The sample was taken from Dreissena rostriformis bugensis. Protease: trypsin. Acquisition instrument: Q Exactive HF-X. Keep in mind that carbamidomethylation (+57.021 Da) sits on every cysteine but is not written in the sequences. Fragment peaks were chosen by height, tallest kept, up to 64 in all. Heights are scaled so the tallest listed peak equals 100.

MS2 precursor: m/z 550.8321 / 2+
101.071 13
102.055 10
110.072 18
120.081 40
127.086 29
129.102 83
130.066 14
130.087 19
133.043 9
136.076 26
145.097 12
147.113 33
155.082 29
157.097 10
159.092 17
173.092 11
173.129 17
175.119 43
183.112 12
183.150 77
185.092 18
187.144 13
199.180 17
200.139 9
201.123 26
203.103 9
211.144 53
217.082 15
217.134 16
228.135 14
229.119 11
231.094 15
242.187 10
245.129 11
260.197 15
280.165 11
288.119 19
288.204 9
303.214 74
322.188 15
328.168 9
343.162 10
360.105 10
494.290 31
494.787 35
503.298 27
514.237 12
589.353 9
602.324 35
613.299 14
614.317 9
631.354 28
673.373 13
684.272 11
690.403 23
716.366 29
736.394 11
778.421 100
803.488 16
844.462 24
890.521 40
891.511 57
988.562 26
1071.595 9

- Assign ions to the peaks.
  147.11 [y1+], 260.20 [y2+], 589.35 [y5+], 690.40 [y6+], 803.49 [y7+], 890.52 [y8+], 494.29 [y9++], 211.14 [b2+], 129.10 [y1-H2O+], 130.09 [y1-NH3+], 242.19 [y2-H2O+], 673.37 [y6-NH3+], 280.17 [b3-H2O+], 183.15 [a2+], 102.06 [E immonium]

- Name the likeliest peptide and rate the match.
  - LPSITTEVLK - 99%